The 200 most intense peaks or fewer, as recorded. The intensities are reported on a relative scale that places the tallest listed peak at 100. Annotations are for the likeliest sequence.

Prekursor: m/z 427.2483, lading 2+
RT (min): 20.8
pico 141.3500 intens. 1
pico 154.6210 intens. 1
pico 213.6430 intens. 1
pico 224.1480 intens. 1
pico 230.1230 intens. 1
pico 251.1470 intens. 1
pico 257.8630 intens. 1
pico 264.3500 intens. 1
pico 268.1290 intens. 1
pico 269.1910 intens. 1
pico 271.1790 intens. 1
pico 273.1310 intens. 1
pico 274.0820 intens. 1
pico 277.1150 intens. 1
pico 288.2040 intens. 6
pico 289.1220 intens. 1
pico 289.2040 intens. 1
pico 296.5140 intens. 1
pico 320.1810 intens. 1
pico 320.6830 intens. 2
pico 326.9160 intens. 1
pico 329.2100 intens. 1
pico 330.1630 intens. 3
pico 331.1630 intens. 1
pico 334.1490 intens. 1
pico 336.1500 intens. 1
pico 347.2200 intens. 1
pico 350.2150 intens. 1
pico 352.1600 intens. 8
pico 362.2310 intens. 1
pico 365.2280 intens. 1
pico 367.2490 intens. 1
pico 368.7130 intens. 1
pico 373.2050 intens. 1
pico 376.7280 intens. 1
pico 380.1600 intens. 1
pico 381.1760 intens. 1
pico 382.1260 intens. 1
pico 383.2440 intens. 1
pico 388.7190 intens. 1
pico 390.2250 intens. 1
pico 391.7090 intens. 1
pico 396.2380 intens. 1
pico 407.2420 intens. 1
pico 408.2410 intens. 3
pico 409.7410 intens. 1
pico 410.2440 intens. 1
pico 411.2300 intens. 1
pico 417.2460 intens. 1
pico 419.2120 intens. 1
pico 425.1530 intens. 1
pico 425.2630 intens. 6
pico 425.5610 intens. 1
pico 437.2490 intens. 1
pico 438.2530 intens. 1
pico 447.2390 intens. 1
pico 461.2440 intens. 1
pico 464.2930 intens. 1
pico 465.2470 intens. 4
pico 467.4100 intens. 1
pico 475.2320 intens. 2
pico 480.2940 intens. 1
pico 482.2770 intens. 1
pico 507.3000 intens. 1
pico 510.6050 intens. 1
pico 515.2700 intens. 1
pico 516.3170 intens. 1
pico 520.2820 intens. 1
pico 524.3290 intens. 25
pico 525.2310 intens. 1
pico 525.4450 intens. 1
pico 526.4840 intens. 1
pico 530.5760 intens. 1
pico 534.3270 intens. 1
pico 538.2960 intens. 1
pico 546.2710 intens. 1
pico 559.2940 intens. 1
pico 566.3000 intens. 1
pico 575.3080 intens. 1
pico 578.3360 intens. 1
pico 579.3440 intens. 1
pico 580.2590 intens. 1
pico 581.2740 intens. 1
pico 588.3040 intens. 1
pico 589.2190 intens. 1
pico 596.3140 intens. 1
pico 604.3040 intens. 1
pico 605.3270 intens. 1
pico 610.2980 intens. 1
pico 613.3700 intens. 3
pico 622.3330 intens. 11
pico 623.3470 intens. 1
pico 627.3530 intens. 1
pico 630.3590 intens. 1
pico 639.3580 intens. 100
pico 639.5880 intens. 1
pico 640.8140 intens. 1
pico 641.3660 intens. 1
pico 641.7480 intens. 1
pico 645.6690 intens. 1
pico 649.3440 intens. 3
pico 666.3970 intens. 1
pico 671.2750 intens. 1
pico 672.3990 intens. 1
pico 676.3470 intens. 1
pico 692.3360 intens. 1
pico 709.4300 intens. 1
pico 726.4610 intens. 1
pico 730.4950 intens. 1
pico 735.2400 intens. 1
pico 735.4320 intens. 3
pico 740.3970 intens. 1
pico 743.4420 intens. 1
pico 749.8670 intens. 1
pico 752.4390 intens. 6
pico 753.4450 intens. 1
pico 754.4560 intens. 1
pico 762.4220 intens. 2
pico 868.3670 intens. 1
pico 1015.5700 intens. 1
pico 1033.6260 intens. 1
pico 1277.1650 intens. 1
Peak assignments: 639.3580 y5, 524.3290 y4, 622.3330 y5-NH3, 352.1600 int. DVH, 752.4390 y6, 425.2630 y3, 288.2040 y2, 465.2470 int. IDVH, 408.2410 y3-NH3, 330.1630 b3, 320.1810 y5++, 753.4450 y6 isotope, 331.1630 b3 isotope, 376.7280 y6++, 566.3000 b5, 350.2150 int. VHI, 271.1790 y2-NH3, 538.2960 a5, 507.3000 y4-NH3, 411.2300 b4-H2O
Putative peptide: TIDVHIR - 99%
Elemental formula: C37H64N12O11
Cleavages seen: 5 of 6
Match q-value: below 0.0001
Neutral mass: 852.482 Da
Order not fixed by the main ion series: I6-R7

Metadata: The sample analysed here came from Flavobacterium johnsoniae. Proteins were cut into peptides with trypsin. Instrument: timsTOF Pro.